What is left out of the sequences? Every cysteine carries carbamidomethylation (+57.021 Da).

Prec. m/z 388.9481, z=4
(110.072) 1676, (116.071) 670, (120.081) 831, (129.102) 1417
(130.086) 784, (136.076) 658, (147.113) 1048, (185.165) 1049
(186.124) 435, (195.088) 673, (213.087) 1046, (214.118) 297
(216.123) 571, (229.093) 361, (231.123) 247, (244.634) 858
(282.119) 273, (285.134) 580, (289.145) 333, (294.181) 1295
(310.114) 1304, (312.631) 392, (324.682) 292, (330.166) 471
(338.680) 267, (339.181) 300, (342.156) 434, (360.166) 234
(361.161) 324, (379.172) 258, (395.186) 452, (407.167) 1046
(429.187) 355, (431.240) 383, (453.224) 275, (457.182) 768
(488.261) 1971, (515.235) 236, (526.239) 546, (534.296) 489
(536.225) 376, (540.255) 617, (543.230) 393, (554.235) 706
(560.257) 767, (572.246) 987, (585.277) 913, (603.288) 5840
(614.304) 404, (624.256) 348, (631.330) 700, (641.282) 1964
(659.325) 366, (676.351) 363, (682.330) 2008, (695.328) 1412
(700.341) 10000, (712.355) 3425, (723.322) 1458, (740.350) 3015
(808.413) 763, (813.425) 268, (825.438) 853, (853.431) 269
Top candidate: M[Oxidation]KHNNVIPN[Deamidated]GHFK - 0.60; else MKH[Oxidation]NNVIPN[Deamidated]GHFK - 0.40
Same sequence; the site is what is uncertain.
Precursor neutral mass: 1551.763 Da
Explained peaks, assuming the first:
(110.072) 1676 = immonium H, (116.071) 670 = ?, (120.081) 831 = immonium F, (129.102) 1417 = y(1)-H2O
(130.086) 784 = y(1)-NH3, (136.076) 658 = ?, (147.113) 1048 = y(1), (185.165) 1049 = ?
(186.124) 435 = int NV-CO, (195.088) 673 = int GH, (213.087) 1046 = int PN[Deamidated], (214.118) 297 = int NV
(216.123) 571 = y(3) 2+, (229.093) 361 = int NN, (231.123) 247 = ?, (244.634) 858 = y(4) 2+
(282.119) 273 = ?, (285.134) 580 = int HF, (289.145) 333 = ?, (294.181) 1295 = y(2)
(310.114) 1304 = int N[Deamidated]GH, (312.631) 392 = b(5)-NH3 2+, (324.682) 292 = ?, (330.166) 471 = ?
(338.680) 267 = ?, (339.181) 300 = ?, (342.156) 434 = int GHF, (360.166) 234 = ?
(361.161) 324 = ?, (379.172) 258 = ?, (395.186) 452 = b(3)-H2O, (407.167) 1046 = int PN[Deamidated]GH
(429.187) 355 = ?, (431.240) 383 = y(3), (453.224) 275 = ?, (457.182) 768 = int N[Deamidated]GHF
(488.261) 1971 = y(4), (515.235) 236 = ?, (526.239) 546 = ?, (534.296) 489 = ?
(536.225) 376 = ?, (540.255) 617 = ?, (543.230) 393 = ?, (554.235) 706 = int PN[Deamidated]GHF
(560.257) 767 = ?, (572.246) 987 = ?, (585.277) 913 = ?, (603.288) 5840 = y(5)
(614.304) 404 = ?, (624.256) 348 = b(5)-NH3, (631.330) 700 = ?, (641.282) 1964 = b(5)
(659.325) 366 = ?, (676.351) 363 = b(6)-CH4SO, (682.330) 2008 = ?, (695.328) 1412 = ?
(700.341) 10000 = y(6), (712.355) 3425 = a(6), (723.322) 1458 = b(6)-NH3, (740.350) 3015 = b(6)
(808.413) 763 = ?, (813.425) 268 = y(7), (825.438) 853 = a(7), (853.431) 269 = b(7)

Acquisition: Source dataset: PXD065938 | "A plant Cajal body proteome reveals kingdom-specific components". The biological source of the sample is Nicotiana benthamiana. Experimental condition: material: leaf; extract: streptavidin-enriched biotinylated proteins; treatment: biotin labelling; method: Q Exactive HF, top7; pooled peak list. Proteolysis was carried out with trypsin. Fragments with a clear isotope pattern were recalculated as singly charged ions.